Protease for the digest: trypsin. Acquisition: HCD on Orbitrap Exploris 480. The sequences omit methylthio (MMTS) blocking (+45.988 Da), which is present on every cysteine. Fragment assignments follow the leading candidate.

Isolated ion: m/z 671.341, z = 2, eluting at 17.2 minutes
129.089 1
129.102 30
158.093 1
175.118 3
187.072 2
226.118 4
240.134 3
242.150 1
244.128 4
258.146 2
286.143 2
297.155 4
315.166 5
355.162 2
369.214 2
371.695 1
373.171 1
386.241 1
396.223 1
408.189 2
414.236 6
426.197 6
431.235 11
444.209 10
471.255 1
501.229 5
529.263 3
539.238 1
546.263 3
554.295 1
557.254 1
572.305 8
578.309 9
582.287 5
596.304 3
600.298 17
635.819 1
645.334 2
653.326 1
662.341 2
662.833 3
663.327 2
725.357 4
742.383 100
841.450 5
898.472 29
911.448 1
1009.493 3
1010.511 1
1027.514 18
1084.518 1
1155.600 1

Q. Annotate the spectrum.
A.
- y1 +R, 175.118
- y3 +QQ, 431.235
- y4 +D, 546.263
- y5 +V, 645.334
- y6 +P, 742.383
- y6++, 371.695
- y7 +V, 841.450
- y8 +G, 898.472
- y9 +E, 1027.514
- y10 +K, 1155.600
- y10++, 578.309
- y11++ +D, 635.819
- b2 +AD, 187.072
- b3 +K, 315.166
- b4 +E, 444.209
- b5 +G, 501.229
- b6 +V, 600.298
- b9 +PVD, 911.448
- y1-NH3, 158.093
- y6-NH3, 725.357
- b3-H2O, 297.155
- b4-H2O, 426.197
- b6-H2O, 582.287
- a6, 572.305
- p-H2O++, 662.341
- p-NH3++, 662.833
- int. KE-H2O, 240.134
- int. DK, 244.128
- int. KE, 258.146
- int. DKE-H2O, 355.162
- int. DKE, 373.171
- int. KEGV, 414.236

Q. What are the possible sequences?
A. {"ADKEGVPVDQQR": 0.99}

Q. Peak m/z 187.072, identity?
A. What appears at m/z 187.072 is b2, namely the first 2 residues (AD), charge 1+.

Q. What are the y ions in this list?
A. y1, y3, y4, y5, y6, y7, y8, y9, y10 and y11.

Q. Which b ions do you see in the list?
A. b2, b3, b4, b5, b6 and b9.

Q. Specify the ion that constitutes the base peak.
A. Ion: y6. m/z: 742.383. Corresponds to the last 6 residues (PVDQQR), charge 1+.